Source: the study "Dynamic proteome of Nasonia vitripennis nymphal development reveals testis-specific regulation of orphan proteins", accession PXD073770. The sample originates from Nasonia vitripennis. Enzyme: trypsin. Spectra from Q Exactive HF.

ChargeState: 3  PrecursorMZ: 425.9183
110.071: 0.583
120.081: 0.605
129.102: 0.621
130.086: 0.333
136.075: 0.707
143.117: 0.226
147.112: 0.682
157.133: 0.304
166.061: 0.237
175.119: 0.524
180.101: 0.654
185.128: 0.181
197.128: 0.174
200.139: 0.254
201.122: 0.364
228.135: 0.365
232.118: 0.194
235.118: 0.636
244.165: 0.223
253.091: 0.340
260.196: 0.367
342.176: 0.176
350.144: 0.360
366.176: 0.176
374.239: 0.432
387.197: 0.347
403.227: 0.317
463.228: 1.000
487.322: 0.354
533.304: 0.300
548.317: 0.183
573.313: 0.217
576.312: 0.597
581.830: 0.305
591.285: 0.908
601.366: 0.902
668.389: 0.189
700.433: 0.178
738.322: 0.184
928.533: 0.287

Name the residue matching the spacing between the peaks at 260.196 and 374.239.
The two peaks differ by 114.043; this matches asparagine (N), residue mass 114.043.

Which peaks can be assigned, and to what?
110.071: immonium H
129.102: y1-H2O+
130.086: y1-NH3+
147.112: y1+
200.139: int NI-CO
228.135: int NI
232.118: b4++
235.118: int PH
244.165: y4++
253.091: int HD
260.196: y2+
342.176: int NIN
350.144: int PHD
366.176: int HDI
374.239: y3+
463.228: b4+
487.322: y4+
533.304: y9++
548.317: a5+
573.313: y10-NH3++
576.312: b5+
581.830: y10++
601.366: y5+
700.433: y6+

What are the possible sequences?
* IPHDIVNINLK (high)

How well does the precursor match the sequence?
By calculation the m/z is 425.9188, which means an error of -1.3 ppm.

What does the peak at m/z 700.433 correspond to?
m/z 700.433: y6+, the last 6 residues (VNINLK), charge 1+.